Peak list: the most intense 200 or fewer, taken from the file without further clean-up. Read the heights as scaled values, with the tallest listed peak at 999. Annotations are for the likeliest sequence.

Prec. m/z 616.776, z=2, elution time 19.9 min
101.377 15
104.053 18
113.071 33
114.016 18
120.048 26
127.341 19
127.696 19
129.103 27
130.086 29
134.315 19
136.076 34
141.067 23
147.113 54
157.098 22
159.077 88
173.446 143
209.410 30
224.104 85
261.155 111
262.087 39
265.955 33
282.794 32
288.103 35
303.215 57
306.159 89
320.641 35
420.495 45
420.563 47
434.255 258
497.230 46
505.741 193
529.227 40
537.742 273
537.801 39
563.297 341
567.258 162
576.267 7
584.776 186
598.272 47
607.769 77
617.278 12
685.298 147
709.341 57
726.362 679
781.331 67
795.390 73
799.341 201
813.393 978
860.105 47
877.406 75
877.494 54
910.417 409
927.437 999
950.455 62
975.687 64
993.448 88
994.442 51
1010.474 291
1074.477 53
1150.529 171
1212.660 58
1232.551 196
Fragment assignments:
| m/z | ion |
|---|---|
| 147.113 | y1 |
| 303.215 | y2 |
| 434.255 | y3 |
| 563.297 | y4 |
| 726.362 | y5 |
| 813.393 | y6 |
| 927.437 | y7 |
| 1074.477 | y8 |
| 537.742 | y8++ |
| 159.077 | b2 |
| 129.103 | y1-H2O |
| 130.086 | y1-NH3 |
| 709.341 | y5-NH3 |
| 795.390 | y6-H2O |
| 910.417 | y7-NH3 |
| 1010.474 | y8-CH4SO |
| 505.741 | y8-CH4SO++ |
| 529.227 | y8-NH3++ |
| 141.067 | b2-H2O |
| 288.103 | b3-H2O |
| 584.776 | precursor-CH4SO++ |
| 607.769 | precursor-H2O++ |
| 262.087 | internal M[Oxidation]N |
| 104.053 | immonium M |
| 136.076 | immonium Y |
Ranking: {"GTM[Oxidation]NSYEMRK": "99%"}
Modified residues: oxidation on M3
Explained intensity: 69%
Bond coverage: 8 of 9
Observed mass: 1231.537 Da

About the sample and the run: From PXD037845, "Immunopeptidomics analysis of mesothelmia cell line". In terms of species, the sample is from Homo sapiens. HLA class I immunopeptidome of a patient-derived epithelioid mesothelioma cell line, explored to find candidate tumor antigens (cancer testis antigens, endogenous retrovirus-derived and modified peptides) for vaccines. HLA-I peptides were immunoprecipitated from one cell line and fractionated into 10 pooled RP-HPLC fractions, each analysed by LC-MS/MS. Protease digestion: not performed. Spectra from Orbitrap Fusion.